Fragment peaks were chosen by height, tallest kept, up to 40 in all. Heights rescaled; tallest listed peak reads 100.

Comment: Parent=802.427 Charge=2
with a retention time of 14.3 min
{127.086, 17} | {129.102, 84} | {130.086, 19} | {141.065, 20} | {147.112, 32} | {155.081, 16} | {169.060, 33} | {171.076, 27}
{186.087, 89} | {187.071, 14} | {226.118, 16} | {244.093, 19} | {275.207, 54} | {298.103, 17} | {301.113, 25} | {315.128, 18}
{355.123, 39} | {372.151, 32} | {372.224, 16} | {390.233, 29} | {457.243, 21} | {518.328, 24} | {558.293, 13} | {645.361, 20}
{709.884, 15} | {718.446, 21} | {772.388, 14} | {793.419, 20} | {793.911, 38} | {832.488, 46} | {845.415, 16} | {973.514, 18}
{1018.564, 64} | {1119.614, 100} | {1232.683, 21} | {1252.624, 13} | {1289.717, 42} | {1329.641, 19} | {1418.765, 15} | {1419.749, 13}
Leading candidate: ANEGLTWNSLKDKK
Confidence in the match: secure
Modified residues: none; Formula: C70H114N20O23; Matched intensity: 83%; Backbone bonds with an ion: 11 of 13; Precursor neutral mass: 1602.839 Da
Marked peaks: 129.102 (y1-H2O+); 130.086 (y1-NH3+); 147.112 (y1+); 169.060 (b2-NH3+); 186.087 (b2+); 187.071 (internal EG); 244.093 (internal NE); 275.207 (y2+); 298.103 (b3-NH3+); 301.113 (internal NEG); 315.128 (b3+); 355.123 (b4-NH3+); 372.151 (b4+); 372.224 (y3-H2O+); 390.233 (y3+); 518.328 (y4+); 645.361 (y11++); 709.884 (y12++); 718.446 (y6+); 793.419 (precursor-H2O++); 793.911 (precursor-NH3++); 832.488 (y7+); 1018.564 (y8+); 1119.614 (y9+); 1232.683 (y10+); 1289.717 (y11+); 1329.641 (b12+); 1418.765 (y12+)

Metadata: Digestion protease: trypsin. Note that the instrument was Orbitrap Exploris 480.